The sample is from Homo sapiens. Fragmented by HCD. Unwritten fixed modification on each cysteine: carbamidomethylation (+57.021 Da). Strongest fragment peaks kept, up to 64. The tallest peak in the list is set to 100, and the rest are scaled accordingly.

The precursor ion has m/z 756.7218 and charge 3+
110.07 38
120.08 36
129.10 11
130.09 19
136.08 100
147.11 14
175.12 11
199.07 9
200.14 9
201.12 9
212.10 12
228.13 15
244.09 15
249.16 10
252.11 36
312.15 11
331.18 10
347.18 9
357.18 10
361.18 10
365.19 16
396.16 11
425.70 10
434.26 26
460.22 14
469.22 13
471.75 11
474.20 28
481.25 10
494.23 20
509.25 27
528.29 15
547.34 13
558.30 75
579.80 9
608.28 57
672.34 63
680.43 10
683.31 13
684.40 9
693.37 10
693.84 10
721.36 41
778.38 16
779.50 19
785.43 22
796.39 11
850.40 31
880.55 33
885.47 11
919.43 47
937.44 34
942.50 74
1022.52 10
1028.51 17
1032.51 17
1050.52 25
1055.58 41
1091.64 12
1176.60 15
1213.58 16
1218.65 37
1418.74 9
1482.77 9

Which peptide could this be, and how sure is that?
  HNLENLESLYLGSNHISSIK [90%]

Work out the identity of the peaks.
Imm-H at 110.07; y1-H2O at 129.10; y1-NH3 at 130.09; Imm-Y at 136.08; y1 at 147.11; int NL-CO at 200.14; int SL at 201.12; int NL at 228.13; int EN at 244.09; b2 at 252.11; b3-H2O at 347.18; int NLE at 357.18; b6++ at 361.18; b3 at 365.19; int GSNH at 396.16; b7++ at 425.70; y4 at 434.26; b8-H2O++ at 460.22; b8++ at 469.22; y9++ at 471.75; b4 at 494.23; y10++ at 528.29; y5 at 547.34; b5 at 608.28; y6 at 684.40; a6 at 693.37; b6 at 721.36; b7 at 850.40; y8 at 885.47; b8-H2O at 919.43; b8 at 937.44; y9 at 942.50; a9 at 1022.52; b9-H2O at 1032.51; b9 at 1050.52; y10 at 1055.58; b10 at 1213.58; y11 at 1218.65